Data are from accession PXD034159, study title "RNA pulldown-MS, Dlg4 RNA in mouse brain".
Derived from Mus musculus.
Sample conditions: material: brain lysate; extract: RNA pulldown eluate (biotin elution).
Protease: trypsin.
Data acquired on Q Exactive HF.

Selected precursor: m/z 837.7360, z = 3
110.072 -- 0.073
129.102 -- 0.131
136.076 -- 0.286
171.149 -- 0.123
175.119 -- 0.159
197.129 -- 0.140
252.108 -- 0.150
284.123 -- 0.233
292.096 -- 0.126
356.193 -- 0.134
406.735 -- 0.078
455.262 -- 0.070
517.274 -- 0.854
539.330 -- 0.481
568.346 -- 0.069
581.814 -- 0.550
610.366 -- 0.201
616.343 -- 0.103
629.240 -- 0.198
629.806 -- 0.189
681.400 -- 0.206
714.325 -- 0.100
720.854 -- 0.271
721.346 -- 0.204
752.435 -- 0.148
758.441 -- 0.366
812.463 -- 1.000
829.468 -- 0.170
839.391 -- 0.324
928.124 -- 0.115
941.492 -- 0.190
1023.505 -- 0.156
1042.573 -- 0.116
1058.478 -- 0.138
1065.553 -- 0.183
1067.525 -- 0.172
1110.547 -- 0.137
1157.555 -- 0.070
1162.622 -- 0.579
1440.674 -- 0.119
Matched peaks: {"175.119": "y1 +R", "539.330": "y5", "610.366": "y6 +A", "681.400": "y7 +A", "752.435": "y8 +A", "1065.553": "y11 +PSE", "1162.622": "y12 +P", "581.814": "y12^2+", "1023.505": "y20^2+", "1110.547": "y22^2+ +SS", "292.096": "b3 +GSM(+15.99)", "110.072": "imm. H"}
Candidate peptides:
1) GSM(+15.99)SSGLEFVSHNPPSEAAAPPVAR (prob. 0.90)
Calculated mass: 2510.1860 Da; Precursor error: +0.1 ppm; Intensity explained: 33%; Backbone bonds with an ion: 9 of 24; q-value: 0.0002; Protein: Ataxin-2 (Atxn2, O70305); Residues: 610-634; Measured neutral mass: 2510.186 Da